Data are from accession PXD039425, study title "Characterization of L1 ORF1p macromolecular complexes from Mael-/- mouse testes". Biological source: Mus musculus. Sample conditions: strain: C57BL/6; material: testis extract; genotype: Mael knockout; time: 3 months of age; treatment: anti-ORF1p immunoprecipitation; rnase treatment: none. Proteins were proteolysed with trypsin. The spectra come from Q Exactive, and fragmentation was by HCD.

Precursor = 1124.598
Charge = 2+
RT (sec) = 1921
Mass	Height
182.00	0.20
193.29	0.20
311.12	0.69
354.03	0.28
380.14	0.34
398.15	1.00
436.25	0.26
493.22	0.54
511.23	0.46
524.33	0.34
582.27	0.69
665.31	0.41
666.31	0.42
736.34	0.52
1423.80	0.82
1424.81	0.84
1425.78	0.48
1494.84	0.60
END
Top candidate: [Acetyl]-MHSLATAAPVPTALAQVDREK - good, 90%
Mods: acetylation on the N-terminus; Calculated monoisotopic mass: 2247.1682 Da; Explained intensity: 76%; Cleavages seen: 6 of 20; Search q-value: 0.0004; Protein: CCR4-NOT transcription complex subunit 9 (Cnot9, Q9JKY0); Protein positions: 1-21; Precursor neutral mass: 2247.181 Da
Fragment ions: 1423.80 = y13 | 1494.84 = y14 | 311.12 = b2 | 398.15 = b3 | 511.23 = b4 | 582.27 = b5 | 380.14 = b3-H2O | 493.22 = b4-H2O | 665.31 = b6-H2O | 736.34 = b7-H2O | 1424.81 = y13 isotope